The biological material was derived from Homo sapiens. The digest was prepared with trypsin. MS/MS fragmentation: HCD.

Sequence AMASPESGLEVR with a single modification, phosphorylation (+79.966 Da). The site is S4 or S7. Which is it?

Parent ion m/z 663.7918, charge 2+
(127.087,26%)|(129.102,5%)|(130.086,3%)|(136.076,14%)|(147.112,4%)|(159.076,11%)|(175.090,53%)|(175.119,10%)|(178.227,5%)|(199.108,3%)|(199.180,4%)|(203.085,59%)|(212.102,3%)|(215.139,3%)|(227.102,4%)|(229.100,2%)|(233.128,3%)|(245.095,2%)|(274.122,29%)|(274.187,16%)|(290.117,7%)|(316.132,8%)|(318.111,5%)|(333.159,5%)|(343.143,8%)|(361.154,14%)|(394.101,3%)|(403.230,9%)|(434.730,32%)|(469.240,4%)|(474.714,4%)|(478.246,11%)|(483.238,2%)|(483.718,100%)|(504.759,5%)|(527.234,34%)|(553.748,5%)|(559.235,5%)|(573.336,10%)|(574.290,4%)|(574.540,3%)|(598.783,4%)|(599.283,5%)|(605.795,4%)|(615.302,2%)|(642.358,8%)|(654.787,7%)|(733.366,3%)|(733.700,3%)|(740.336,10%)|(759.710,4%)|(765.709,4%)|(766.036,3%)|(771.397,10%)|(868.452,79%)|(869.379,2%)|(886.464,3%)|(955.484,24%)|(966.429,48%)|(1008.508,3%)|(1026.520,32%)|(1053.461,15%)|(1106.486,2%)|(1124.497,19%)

S7 carries the modification: AMASPES[Phospho]GLEVR. Ion(s) b(4) at 361.154, y(8)^2 at 483.718 and y(8) at 966.429: match for S7, no match for S4.

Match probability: 0.99
Fragment ions:
mz,ion
159.076,int(AS)
175.090,a(2)
175.119,y(1)
199.108,int(PE-28)
203.085,b(2)
227.102,int(PE)
274.122,b(3)
274.187,y(2)
290.117,int(MAS)
333.159,a(4)
343.143,b(4)-18
361.154,b(4)
394.101,int(PES[Phospho])
403.230,y(3)
434.730,y(8)-98^2
474.714,y(8)-18^2
478.246,y(9)-98^2
483.718,y(8)^2
527.234,y(9)^2
553.748,y(10)-18^2
573.336,y(5)
642.358,y(6)-98
654.787,precursor-18^2
740.336,y(6)
771.397,y(7)-98
868.452,y(8)-98
869.379,y(7)
955.484,y(9)-98
966.429,y(8)
1026.520,y(10)-98
1053.461,y(9)
1106.486,y(10)-18
1124.497,y(10)